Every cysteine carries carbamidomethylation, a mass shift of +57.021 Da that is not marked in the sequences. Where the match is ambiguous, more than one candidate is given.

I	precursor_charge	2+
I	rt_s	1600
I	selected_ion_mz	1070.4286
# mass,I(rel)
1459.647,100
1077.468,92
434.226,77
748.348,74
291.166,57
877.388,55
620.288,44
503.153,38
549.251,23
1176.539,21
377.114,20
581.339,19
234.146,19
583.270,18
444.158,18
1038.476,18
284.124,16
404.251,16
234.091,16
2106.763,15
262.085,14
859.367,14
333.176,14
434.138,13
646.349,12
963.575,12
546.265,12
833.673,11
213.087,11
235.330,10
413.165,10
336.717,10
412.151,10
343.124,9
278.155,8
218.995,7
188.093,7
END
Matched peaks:
- 333.18: y3 +GEK
- 434.23: y4 +T
- 549.25: y5 +D
- 620.29: y6 +A
- 748.35: y8 +GA
- 877.39: y9 +E
- 1077.47: y11 +AE
- 1176.54: y12 +V
- 1459.65: y15 +PDA
- 262.09: b2 +CT
- 377.11: b3 +D
- 434.14: b4 +G
- 503.15: b5-H2O
- 234.09: a2
- 213.09: PD internal
- 284.12: PDA internal
- 583.27: PDAVAE internal
Interpretation: CTDGSCPDAVAEEGAADTGEK
Est. probability: 99%
Close rivals: none close
Elemental formula: C82H130N24O39S2
Matched intensity: 69%
Bonds covered: 12 of 20
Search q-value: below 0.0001
Measured neutral mass: 2138.843 Da

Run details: Taxonomy: Leishmania mexicana MHOM/GT/2001/U1103. Recorded for this sample: strain: MHOM/GT/2001/U1103 Cas9 T7; material: flagellar skeletons (axonemes) of promastigotes; genotype: parental (Cas9 T7); extract: detergent- and salt-insoluble flagellar skeleton fraction. Proteolytic enzyme: trypsin. Run on Q Exactive, fragmented with HCD.